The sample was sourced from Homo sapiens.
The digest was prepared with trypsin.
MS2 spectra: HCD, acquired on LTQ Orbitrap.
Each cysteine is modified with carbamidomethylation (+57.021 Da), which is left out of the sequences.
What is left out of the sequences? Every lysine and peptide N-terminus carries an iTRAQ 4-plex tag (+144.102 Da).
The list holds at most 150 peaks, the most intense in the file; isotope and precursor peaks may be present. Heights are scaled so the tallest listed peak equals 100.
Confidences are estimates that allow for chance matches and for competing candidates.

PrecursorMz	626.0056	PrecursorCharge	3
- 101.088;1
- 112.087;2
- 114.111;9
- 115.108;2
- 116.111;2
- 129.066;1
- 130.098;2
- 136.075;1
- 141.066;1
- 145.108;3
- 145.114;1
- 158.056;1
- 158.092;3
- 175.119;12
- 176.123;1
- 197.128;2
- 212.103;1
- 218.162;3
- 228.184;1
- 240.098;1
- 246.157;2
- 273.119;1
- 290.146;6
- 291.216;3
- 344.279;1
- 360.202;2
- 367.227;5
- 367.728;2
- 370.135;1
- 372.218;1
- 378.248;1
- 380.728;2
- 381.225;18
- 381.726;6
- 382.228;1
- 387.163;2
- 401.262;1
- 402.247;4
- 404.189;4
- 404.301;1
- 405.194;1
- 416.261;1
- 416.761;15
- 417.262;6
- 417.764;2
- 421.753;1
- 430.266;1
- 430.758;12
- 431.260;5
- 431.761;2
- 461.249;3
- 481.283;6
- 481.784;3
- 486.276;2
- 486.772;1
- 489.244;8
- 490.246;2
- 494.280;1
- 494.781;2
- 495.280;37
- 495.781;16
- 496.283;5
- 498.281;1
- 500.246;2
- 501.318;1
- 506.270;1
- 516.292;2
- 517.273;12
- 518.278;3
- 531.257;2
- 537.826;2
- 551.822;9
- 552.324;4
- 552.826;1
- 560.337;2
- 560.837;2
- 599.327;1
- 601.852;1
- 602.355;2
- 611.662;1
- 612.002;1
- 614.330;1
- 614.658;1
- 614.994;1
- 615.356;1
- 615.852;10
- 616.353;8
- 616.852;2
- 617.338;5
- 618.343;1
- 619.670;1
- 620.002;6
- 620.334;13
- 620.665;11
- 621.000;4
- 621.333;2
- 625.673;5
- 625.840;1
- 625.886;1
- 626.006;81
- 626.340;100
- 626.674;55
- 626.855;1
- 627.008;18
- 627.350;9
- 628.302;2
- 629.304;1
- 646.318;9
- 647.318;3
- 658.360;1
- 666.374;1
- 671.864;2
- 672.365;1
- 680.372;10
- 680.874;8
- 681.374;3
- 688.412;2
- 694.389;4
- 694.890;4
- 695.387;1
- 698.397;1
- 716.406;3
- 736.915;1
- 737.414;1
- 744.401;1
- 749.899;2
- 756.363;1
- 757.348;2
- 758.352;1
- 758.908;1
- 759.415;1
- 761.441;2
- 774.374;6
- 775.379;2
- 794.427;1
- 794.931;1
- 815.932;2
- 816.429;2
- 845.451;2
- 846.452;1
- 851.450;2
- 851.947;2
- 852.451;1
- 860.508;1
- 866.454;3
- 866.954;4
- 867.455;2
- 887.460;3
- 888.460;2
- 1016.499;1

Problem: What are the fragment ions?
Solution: 626.34 is precursor+++ isotope, 626.01 is precursor+++, 626.67 is precursor+++ 2nd isotope, 495.28 is b6++, 627.01 is precursor+++ 3rd isotope, 381.23 is b4++, 495.78 is b6++ isotope, 620.33 is precursor-NH3+++, 517.27 is y4, 430.76 is b5++, 175.12 is y1, 620.67 is precursor-NH3+++ isotope, 615.85 is b8++, 680.37 is b9++, 646.32 is y5, 114.11 is tag reporter, 551.82 is b7++, 489.24 is b3, 680.87 is b9++ isotope, 616.35 is b8++ isotope, 620.00 is precursor-H2O+++, 381.73 is b4++ isotope, 290.15 is y2, 774.37 is y6, 496.28 is b6++ 2nd isotope, 431.26 is b5++ isotope, 404.19 is y3, 402.25 is int. EK, 621.00 is precursor-NH3+++ 2nd isotope, 694.89 is y10++ isotope, 552.32 is b7++ isotope, 694.39 is y10++, 518.28 is y4 isotope, 145.11 is tag ion, 158.09 is y1-NH3, 681.37 is b9++ 2nd isotope, 461.25 is a3, 887.46 is y7, 218.16 is a1, 647.32 is y5 isotope, 616.85 is b8++ 2nd isotope, 116.11 is tag reporter, 628.30 is y5-H2O, 775.38 is y6 isotope, 757.35 is y6-NH3, 816.43 is y12++ isotope, 246.16 is b1, 621.33 is precursor-NH3+++ 3rd isotope, 360.20 is b2, 387.16 is y3-NH3, 516.29 is int. NEK, 851.95 is b12++ isotope, 112.09 is Imm-R-NH3, 749.90 is y11-H2O++, 500.25 is y4-NH3, 486.28 is b6-H2O++, 115.11 is tag reporter, 815.93 is y12++, 671.86 is b9-NH3++, 431.76 is b5++ 2nd isotope, 490.25 is b3 isotope, 851.45 is b12++, 761.44 is b4, 888.46 is y7 isotope, 501.32 is int. EKV, 273.12 is y2-NH3, 498.28 is int. NEK-H2O, 758.91 is y11++, 382.23 is b4++ 2nd isotope, 756.36 is y6-H2O, 860.51 is b5, 486.77 is b6-NH3++, 615.36 is int. NEKV, 852.45 is b12++ 2nd isotope, 629.30 is y5-H2O isotope, 176.12 is y1 isotope, 737.41 is b10++ isotope, 759.42 is y11++ isotope, 758.35 is y6-NH3 isotope, 736.92 is b10++, 695.39 is y10++ 2nd isotope, 1016.50 is y8, 552.83 is b7++ 2nd isotope, 405.19 is y3 isotope, 372.22 is b4-H2O++, 421.75 is b5-H2O++, 672.37 is b9-NH3++ isotope

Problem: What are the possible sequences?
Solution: TNEKVELQELNDR
Conf.: confident, 99%

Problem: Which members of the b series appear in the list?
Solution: b1, b2, b3, b4, b5, b6, b7, b8, b9, b10 and b12.

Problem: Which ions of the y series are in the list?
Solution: y1, y2, y3, y4, y5, y6, y7, y8, y10, y11 and y12.

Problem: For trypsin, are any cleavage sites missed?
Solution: missed=1; after K4.